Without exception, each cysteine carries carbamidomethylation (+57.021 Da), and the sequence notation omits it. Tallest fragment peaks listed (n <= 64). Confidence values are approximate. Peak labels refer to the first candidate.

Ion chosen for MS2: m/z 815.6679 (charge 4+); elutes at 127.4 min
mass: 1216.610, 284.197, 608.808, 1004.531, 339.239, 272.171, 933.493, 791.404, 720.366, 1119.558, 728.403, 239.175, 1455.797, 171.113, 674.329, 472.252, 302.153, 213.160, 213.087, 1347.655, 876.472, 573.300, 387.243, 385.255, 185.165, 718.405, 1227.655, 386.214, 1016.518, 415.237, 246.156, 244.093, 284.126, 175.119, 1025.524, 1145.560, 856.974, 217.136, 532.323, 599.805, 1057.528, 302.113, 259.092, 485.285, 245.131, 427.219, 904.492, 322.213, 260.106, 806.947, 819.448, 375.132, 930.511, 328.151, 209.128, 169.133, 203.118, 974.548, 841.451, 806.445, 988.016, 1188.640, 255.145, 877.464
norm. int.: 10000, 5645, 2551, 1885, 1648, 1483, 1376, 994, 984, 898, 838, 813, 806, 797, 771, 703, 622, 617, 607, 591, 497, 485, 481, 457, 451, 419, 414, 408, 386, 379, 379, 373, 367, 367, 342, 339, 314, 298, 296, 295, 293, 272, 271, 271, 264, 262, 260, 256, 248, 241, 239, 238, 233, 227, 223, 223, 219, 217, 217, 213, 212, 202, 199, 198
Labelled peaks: y1+ +R (175.119), y2+ +A (246.156), y4+ +PE (472.252), y5+ +T (573.300), y6+ +F (720.366), y7+ +A (791.404), y8+ +L (904.492)
First choice: SAPTEVLDGVELPSYRGDIINELAFTPEAR, 60%
Precursor neutral mass: 3258.642 Da

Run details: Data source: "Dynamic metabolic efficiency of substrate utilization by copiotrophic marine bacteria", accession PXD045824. The study's record names Alteromonas macleodii and Ruegeria pomeroyi DSS-3. Recorded for this sample: strain: DSS-3; material: cells; medium: glucose + acetate. The sample was digested using trypsin. Instrument used: Orbitrap Fusion.